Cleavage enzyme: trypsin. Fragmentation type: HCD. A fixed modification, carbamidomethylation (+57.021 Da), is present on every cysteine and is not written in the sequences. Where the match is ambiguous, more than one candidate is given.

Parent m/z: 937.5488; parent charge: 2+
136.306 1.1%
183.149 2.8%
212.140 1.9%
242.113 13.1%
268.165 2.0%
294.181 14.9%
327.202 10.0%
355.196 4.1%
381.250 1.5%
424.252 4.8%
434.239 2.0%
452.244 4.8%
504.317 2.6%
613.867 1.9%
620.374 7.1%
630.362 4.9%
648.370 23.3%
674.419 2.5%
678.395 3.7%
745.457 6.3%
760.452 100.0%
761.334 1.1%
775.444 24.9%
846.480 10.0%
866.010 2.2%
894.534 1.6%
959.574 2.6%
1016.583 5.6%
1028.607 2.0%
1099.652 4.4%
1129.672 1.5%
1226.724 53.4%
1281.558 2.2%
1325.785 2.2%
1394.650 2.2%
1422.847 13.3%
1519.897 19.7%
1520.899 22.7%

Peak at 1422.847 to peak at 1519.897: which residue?
gap=97.050; residue=proline (P); residue mass=97.053

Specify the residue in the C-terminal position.
Arginine (R).

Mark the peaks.
b3 at 242.113, GPL internal at 268.165, PPV internal at 294.181, a4 at 327.202, b4 at 355.196, PLGI internal at 381.250, a5 at 424.252, b5-H2O at 434.239, b5 at 452.244, PLPPV internal at 504.317, y12++ at 613.867, a7 at 620.374, b7-H2O at 630.362, b7 at 648.370, y6 at 678.395, y15++ at 760.452, y7 at 775.444, y8 at 846.480, y9 at 959.574, y10 at 1016.583, b11 at 1028.607, b12 at 1099.652, y11 at 1129.672, y12 at 1226.724, y13 at 1325.785, y14 at 1422.847, y15 at 1519.897, y15 M+1 at 1520.899

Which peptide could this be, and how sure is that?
{"SGPLPPVPLGIAPPPPTPR(me)": "99%"}

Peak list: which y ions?
y6, y7, y8, y9, y10, y11, y12, y13, y14 and y15.